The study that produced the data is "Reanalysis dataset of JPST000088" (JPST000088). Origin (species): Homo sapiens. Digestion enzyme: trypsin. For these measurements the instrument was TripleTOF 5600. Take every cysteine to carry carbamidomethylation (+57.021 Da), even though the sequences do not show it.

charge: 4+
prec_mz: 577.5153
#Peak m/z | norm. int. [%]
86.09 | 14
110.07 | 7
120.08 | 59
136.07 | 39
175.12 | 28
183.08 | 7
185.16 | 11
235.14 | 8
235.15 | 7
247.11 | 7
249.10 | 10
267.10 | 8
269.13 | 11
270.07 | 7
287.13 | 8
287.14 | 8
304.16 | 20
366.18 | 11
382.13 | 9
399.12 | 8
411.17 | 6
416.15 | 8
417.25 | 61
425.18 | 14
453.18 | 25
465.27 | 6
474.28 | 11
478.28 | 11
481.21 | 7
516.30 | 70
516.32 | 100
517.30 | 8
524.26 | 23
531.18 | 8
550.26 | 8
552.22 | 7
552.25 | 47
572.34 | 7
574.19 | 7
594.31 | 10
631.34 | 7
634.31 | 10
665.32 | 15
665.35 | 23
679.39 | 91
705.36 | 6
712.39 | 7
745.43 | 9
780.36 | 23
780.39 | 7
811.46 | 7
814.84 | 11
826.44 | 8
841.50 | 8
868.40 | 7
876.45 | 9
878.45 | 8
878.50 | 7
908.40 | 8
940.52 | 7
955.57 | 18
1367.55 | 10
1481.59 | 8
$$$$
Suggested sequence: ADEHVIDQGDDGDNFYVIER (near certain, 99%)
PTMs: none
Chemical formula: C98H143N27O38
Calculated mass: 2306.0087 Da
Mass error: +10.1 ppm
Share of listed intensity explained: 54%
Backbone bonds with an ion: 12 of 19
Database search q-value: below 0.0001
Protein match: cAMP-dependent protein kinase type II-alpha regulatory subunit (PRKAR2A, P13861)
Residues: 162-181
Precursor neutral mass: 2306.032 Da
Fragment matches: 516.32: y4 | 679.39: y5 | 417.25: y3 | 552.25: b5 | 136.07: immonium Y | 175.12: y1 | 453.18: b4 | 524.26: a5 | 780.36: b7 | 304.16: y2 | 665.32: b6 | 86.09: immonium L/I | 425.18: a4 | 814.84: b15(2+) | 1367.55: b13 | 826.44: y6 | 1481.59: b14 | 287.13: y2-NH3 | 908.40: b8 | 481.21: DEHV internal | 110.07: immonium H